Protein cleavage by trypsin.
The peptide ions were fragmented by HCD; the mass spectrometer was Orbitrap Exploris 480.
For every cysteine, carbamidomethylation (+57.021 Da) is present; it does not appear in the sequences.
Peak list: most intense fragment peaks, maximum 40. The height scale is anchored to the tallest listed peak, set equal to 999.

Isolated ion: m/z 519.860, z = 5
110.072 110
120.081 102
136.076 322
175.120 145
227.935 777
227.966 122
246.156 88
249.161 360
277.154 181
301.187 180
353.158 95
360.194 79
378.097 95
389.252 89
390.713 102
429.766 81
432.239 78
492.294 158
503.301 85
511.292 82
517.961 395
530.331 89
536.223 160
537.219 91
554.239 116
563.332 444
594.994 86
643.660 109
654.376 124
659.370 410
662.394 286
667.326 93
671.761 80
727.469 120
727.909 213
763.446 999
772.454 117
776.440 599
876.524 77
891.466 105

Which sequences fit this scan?
1) TNHSNIM(+15.99)DDPFIREHIEELLR - 0.99

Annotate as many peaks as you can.
110.072 (immonium H), 120.081 (immonium F), 175.120 (y1), 353.158 (b3), 378.097 (internal M(+15.99)DD), 517.961 (y12+++), 530.331 (y4), 536.223 (b5-H2O), 554.239 (b5), 643.660 (y15+++), 654.376 (y10++), 659.370 (y5), 667.326 (b6), 727.909 (y11++), 772.454 (y6), 776.440 (y12++), 891.466 (y14++)